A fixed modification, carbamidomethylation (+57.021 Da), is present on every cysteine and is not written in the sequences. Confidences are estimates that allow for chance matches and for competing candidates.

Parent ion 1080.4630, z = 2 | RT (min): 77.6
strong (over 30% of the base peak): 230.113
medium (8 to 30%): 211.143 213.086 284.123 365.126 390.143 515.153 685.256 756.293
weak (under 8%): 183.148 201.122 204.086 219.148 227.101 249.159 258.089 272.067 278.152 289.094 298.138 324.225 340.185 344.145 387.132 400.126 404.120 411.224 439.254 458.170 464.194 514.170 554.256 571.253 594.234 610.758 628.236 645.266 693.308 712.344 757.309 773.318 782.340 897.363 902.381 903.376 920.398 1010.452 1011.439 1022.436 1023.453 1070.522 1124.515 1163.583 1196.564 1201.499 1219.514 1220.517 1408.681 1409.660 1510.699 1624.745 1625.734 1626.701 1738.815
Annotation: 230.113 y_2 +PN | 390.143 y_3 +C | 594.234 y_5 +FG | 693.308 y_6 +V | 1010.452 y_9 +SMV | 289.094 b_2 +QC | 645.266 b_5 +QDL | 773.318 b_7 +GA | 920.398 b_8 +F | 213.086 y_2-NH3 | 272.067 b_2-NH3 | 400.126 b_3-NH3 | 514.170 b_4-H2O | 515.153 b_4-NH3 | 628.236 b_5-NH3 | 685.256 b_6-NH3 | 756.293 b_7-NH3 | 902.381 b_8-H2O | 903.376 b_8-NH3 | 1219.514 b_11-H2O | 258.089 int(CP) | 365.126 int(FGC) | 464.194 int(VFGC) | 1220.517 b_11-H2O iso1
Sequence: QCQDLGAFTESMVVFGCPN
ID confidence: 0.99
Formula: C91H138N24O31S3
Error: -0.3 ppm
Share of listed intensity explained: 57%
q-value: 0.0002
Source protein: Complement C3 (C3, P01024)
Location: 1645-1663
Species: Homo sapiens
Observed mass: 2158.911 Da
Likely interfering peptide: LVPLLDTGDIIIDGGNSEYR/2 at m/z 1080.57, with 554.256 y_4 | 782.340 y_7 | 897.363 y_8 | 1624.745 y_15

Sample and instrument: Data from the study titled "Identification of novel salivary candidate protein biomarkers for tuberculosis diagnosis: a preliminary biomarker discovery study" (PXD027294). The sample was sourced from Homo sapiens. Saliva from people presenting with symptoms suggestive of tuberculosis was profiled by label-free shotgun proteomics to find candidate diagnostic protein biomarkers. Eleven confirmed TB cases were age-matched with eleven patients with other respiratory diseases, and pooled TB and non-TB samples were also run. Sample details: material: saliva. Proteins were cut into peptides with trypsin. Acquired on Q Exactive with HCD.